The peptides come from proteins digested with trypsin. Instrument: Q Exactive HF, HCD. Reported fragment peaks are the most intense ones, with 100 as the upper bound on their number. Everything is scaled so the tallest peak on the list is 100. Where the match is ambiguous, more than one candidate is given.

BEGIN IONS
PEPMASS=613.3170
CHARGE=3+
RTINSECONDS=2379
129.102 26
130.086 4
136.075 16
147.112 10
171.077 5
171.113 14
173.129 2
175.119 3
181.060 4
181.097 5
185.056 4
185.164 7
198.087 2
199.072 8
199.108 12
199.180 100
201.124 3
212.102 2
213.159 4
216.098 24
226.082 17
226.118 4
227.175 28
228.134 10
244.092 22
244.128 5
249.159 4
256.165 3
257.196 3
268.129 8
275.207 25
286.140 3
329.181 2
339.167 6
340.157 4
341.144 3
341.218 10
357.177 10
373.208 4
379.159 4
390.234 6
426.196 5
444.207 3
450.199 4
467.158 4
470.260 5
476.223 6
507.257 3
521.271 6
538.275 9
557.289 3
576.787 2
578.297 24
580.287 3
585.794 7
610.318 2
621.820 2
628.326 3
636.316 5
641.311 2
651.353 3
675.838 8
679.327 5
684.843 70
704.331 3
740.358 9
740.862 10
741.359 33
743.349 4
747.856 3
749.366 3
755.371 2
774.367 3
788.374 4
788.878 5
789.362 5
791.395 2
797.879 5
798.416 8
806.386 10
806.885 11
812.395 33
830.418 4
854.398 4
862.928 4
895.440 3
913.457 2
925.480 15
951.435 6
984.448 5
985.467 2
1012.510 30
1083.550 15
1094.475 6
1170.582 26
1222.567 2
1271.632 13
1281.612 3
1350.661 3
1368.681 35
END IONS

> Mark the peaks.
147.112 (y1), 275.207 (y2), 390.234 (y3), 521.271 (y4), 578.297 (y5), 741.359 (y6), 812.395 (y7), 925.480 (y8), 1012.510 (y9), 1083.550 (y10), 1170.582 (y11), 585.794 (y11++), 1271.632 (y12), 636.316 (y12++), 1368.681 (y13), 684.843 (y13++), 749.366 (y14++), 806.386 (y15++), 862.928 (y16++), 227.175 (b2), 341.218 (b3), 470.260 (b4), 913.457 (b9), 129.102 (y1-H2O), 130.086 (y1-NH3), 257.196 (y2-H2O), 373.208 (y3-NH3), 576.787 (y11-H2O++), 1350.661 (y13-H2O), 675.838 (y13-H2O++), 740.358 (y14-H2O++), 797.879 (y15-NH3++), 199.180 (a2), 171.113 (int. PT-CO), 173.129 (int. SL-CO), 181.097 (int. PT-H2O), 199.108 (int. PT), 201.124 (int. SL), 216.098 (int. NE-CO), 226.082 (int. NE-H2O), 228.134 (int. IN), 244.092 (int. NE), 244.128 (int. DK), 268.129 (int. PTS-H2O), 286.140 (int. PTS), 339.167 (int. INE-H2O), 341.144 (int. NEP), 357.177 (int. INE), 444.207 (int. PTSAS), 467.158 (int. YGMD), 557.289 (int. PTSASL), 136.075 (imm. Y), 740.862 (y14-H2O++ isotope), 806.885 (y15++ isotope)

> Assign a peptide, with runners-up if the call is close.
IINEPTSASLAYGMDKK (0.99)

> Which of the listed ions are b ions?
b2, b3, b4 and b9.

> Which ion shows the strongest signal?
That peak, m/z 199.180, is a2: the first 2 residues (II), charge 1+, minus CO.